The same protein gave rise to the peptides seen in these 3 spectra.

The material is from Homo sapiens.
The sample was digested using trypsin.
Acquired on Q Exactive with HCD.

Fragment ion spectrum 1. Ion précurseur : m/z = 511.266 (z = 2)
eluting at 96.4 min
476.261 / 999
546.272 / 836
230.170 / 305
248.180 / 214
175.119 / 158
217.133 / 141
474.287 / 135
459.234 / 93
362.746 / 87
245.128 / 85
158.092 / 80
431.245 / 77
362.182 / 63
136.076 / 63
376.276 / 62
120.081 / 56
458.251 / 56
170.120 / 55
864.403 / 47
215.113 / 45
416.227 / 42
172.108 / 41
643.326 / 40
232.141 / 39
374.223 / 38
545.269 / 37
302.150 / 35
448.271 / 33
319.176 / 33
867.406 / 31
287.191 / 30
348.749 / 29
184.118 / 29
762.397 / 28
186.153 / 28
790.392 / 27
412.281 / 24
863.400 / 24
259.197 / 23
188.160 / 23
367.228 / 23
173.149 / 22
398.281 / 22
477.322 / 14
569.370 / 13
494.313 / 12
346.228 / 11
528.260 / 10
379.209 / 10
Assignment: (+229.16)-GSGDPFGR (prob. 99%)
What each peak is: y_4 476.261, b_4 546.272, tag ion 230.170, y_1 175.119, internal PF-28 217.133, y_4-17 459.234, internal PF 245.128, y_1-17 158.092, b_3 431.245, y_3-17 362.182, imm F 120.081, y_4-18 458.251, y_2-17 215.113, b_5 643.326, y_2 232.141, b_2 374.223, internal PFG 302.150, b_1 287.191, a_6 762.397, b_6 790.392, a_1 259.197, a_2 346.228, b_4-18 528.260, y_3 379.209

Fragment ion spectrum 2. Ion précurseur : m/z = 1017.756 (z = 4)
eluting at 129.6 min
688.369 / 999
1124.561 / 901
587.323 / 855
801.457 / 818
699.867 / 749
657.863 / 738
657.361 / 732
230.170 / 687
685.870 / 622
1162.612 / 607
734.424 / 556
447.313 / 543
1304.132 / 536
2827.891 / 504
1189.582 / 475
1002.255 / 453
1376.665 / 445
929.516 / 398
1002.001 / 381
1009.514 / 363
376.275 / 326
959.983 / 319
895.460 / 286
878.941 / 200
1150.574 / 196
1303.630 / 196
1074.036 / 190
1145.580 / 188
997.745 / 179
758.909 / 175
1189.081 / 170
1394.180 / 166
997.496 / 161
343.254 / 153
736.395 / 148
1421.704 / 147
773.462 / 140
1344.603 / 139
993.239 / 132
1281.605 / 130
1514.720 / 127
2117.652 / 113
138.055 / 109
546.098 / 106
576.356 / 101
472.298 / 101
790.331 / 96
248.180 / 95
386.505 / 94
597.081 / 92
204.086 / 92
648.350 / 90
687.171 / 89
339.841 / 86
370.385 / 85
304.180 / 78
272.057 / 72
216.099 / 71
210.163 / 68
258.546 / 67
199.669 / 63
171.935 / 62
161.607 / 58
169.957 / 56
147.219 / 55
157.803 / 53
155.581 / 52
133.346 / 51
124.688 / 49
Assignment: (+229.16)-IEDTIQSEM(+15.99)LGTQETEVEASRVPESEAEGTEAK(+229.16) (prob. 99%)
What each peak is: b_4 688.369, y_19(2+) 1124.561, b_3 587.323, b_5 801.457, tag ion 230.170, y_5 734.424, y_2 447.313, y_22(2+) isotope 1304.132, y_11 1376.665, b_6 929.516, y_17(2+) 1009.514, y_1 376.275, y_16(2+) 959.983, y_15(2+) 895.460, y_9 1150.574, y_22(2+) 1303.630, y_18(2+) 1074.036, b_8 1145.580, y_20(2+) 1189.081, b_1 343.254, a_5 773.462, y_3 576.356, b_2 472.298, internal QS 216.099

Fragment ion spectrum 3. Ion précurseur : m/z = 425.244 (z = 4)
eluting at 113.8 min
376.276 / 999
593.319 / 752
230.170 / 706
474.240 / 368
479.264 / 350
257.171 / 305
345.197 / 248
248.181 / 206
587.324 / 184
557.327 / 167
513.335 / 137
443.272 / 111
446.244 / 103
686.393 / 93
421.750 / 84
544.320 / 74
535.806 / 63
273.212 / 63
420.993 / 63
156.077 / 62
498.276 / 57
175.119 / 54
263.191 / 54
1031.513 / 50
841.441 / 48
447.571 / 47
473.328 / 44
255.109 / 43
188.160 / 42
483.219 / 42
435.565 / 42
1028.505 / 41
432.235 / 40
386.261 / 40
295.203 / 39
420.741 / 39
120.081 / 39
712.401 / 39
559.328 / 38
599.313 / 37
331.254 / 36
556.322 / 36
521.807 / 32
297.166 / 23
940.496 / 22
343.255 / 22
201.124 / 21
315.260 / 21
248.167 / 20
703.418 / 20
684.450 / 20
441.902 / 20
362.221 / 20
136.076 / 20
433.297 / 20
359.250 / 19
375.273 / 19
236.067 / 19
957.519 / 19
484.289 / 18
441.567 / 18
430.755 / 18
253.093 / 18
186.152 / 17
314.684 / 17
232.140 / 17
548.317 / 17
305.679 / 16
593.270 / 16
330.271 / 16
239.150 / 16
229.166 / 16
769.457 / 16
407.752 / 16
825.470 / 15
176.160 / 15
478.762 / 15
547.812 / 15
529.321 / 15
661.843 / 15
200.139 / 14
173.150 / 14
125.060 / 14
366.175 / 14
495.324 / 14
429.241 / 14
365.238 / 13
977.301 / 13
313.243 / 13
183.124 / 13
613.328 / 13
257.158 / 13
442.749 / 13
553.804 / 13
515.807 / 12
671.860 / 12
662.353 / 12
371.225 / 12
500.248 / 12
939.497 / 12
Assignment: (+229.16)-DELVRDLDHK(+229.16) (prob. 99%)
What each peak is: y_1 376.276, b_8(2+) 593.319, tag ion 230.170, b_2 474.240, b_6(2+) 479.264, y_2(2+) 257.171, b_1 345.197, b_3 587.324, y_2 513.335, a_2 446.244, b_4 686.393, b_5(2+) 421.750, b_7(2+) 535.806, parent-17(4+) 420.993, y_6-17(2+) 498.276, parent-18(4+) 420.741, a_3 559.328, y_7(2+) 556.322, b_6-17 940.496, b_9(3+) isotope 441.902, y_4-18(2+) 362.221, y_1-17 359.250, b_6 957.519, internal LVRD 484.289, b_9(3+) 441.567, internal DH 253.093, y_3(2+) 314.684, y_7-17(2+) isotope 548.317, y_3-18(2+) 305.679, b_5-17 825.470, y_7-17(2+) 547.812, b_9(2+) 661.843, internal LDH 366.175, y_2-18 495.324, y_4(2+) 371.225, internal RDLD 500.248

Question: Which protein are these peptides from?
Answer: EH domain-binding protein 1-like protein 1 (EHBP1L1, Q8N3D4).